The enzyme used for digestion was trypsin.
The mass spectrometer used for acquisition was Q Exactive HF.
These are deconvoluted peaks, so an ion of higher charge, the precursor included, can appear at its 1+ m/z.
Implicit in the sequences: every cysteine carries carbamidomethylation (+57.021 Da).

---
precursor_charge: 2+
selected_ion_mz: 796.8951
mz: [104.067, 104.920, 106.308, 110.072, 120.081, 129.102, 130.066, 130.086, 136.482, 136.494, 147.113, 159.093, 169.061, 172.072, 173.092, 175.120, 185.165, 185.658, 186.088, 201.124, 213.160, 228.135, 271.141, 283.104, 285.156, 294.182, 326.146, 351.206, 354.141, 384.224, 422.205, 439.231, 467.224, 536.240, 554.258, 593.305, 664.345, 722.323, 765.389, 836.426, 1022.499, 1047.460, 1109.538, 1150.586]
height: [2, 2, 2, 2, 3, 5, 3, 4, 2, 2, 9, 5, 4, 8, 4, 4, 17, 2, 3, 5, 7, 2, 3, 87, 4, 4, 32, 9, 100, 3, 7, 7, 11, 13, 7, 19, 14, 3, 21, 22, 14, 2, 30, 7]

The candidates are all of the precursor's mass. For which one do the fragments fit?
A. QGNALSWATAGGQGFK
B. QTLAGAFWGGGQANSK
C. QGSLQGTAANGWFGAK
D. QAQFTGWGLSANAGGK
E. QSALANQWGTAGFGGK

Option: A; peptide: QGNALSWATAGGQGFK.

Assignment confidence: 0.99
Peak annotations: 147.113 is y1 | 294.182 is y2 | 351.206 is y3 | 593.305 is y6 | 664.345 is y7 | 765.389 is y8 | 836.426 is y9 | 1022.499 is y10 | 1109.538 is y11 | 186.088 is b2 | 129.102 is y1-H2O | 130.086 is y1-NH3 | 169.061 is b2-NH3 | 283.104 is b3-NH3 | 354.141 is b4-NH3 | 467.224 is b5-NH3 | 554.258 is b6-NH3 | 172.072 is GN internal | 173.092 is AT internal | 201.124 is LS internal | 120.081 is imm F | 159.093 is imm W